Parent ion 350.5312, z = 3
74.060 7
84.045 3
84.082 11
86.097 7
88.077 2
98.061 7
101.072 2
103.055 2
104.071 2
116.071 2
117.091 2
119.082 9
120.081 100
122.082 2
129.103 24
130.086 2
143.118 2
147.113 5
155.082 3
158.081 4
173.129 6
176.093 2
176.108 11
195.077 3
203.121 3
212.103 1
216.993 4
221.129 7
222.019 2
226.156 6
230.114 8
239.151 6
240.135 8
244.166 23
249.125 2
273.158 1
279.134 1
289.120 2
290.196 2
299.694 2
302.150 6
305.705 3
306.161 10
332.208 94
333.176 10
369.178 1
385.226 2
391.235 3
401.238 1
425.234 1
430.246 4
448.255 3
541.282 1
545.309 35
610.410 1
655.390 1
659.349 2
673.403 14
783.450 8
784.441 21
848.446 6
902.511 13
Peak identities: 120.081 (imm F), 545.309 (y5), 129.103 (y1-18), 244.166 (y2), 784.441 (y7-17), 673.403 (y6), 902.511 (y8), 84.082 (imm K-17), 230.114 (TQ internal), 74.060 (y1^2), 221.129 (a2), 226.156 (y2-18), 302.150 (PGF internal), 147.113 (y1), 430.246 (y4-18), 84.045 (imm Q-17), 448.255 (y4), 391.235 (y3), 155.082 (PG internal), 130.086 (y1-17), 249.125 (b2), 101.072 (imm Q), 659.349 (b6), 273.158 (y5^2), 212.103 (TQ-18 internal), 401.238 (y7^2)
Possible peptides:
1) FTQKPGFPK	0.99
Modified residues: none | Elemental formula: C51H76N12O12 | Calculated mass: 1048.5706 Da | Mass error: +1.1 ppm | Share of listed intensity explained: 57% | Bonds covered: 8 of 8

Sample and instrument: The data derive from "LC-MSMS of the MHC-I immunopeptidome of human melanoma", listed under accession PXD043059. The sample derives from Homo sapiens. The sample: extract: MHC class I immunoprecipitated peptides. Was there a digestion step? No, the peptides were measured without protease treatment. MS used: orbitrap.